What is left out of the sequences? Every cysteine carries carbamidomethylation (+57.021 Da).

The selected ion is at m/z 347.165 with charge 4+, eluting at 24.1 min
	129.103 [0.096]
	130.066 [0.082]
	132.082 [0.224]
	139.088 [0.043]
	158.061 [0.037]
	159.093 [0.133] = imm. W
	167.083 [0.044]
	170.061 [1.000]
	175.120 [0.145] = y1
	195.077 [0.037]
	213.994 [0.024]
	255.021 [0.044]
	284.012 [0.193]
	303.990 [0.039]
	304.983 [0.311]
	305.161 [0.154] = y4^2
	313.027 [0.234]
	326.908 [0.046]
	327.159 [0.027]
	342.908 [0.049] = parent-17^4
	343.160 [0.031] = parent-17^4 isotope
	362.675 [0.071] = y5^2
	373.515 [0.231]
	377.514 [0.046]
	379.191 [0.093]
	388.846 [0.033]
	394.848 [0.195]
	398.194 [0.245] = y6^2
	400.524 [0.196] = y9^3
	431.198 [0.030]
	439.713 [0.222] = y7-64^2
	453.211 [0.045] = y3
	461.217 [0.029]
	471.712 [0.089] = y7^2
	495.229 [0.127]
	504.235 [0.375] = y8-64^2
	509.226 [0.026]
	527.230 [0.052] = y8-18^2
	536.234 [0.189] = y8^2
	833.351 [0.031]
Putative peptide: WKEM[+15.9949]ADRYDR (secure)
PTMs: oxidation on M4; Molecular formula: C59H88N18O19S; Calculated mass: 1384.6194 Da; Matched intensity: 37%; Cleavages seen: 8 of 9; From protein: CTP synthase 1 (CTPS1, P17812); Taxon: Homo sapiens; Order not fixed by the main ion series: Y8-D9

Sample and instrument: Sample from Homo sapiens. Digestion: trypsin. Precursor fragmentation: HCD.